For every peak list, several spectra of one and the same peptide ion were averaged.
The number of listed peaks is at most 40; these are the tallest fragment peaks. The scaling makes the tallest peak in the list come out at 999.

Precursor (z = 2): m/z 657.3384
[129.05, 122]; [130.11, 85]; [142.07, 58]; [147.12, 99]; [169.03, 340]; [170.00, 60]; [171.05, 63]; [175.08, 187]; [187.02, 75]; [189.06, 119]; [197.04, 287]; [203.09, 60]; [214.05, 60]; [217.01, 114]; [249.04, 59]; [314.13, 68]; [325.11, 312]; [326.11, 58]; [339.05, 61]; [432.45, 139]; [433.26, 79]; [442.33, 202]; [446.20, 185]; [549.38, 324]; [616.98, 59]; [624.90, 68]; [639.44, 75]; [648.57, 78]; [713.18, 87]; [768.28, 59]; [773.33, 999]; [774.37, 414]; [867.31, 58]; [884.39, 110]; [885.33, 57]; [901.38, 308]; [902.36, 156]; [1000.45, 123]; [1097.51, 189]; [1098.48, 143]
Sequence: SEPVQPTEGLTR (0.99)
Modifications: none
What each peak is: 175.08 y1+, 446.20 y4+, 773.33 y7+, 901.38 y8+, 1000.45 y9+, 1097.51 y10+, 549.38 y10++, 217.01 b2+, 314.13 b3+, 884.39 y8-NH3+, 442.33 y8-H2O++, 189.06 a2+, 774.37 y7+ 13C, 885.33 y8-NH3+ 13C, 902.36 y8+ 13C, 1098.48 y10+ 13C

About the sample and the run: The sample originates from Zea mays. Precursor fragmentation: HCD. Low-resolution MS/MS; allow 0.5 m/z on fragment masses.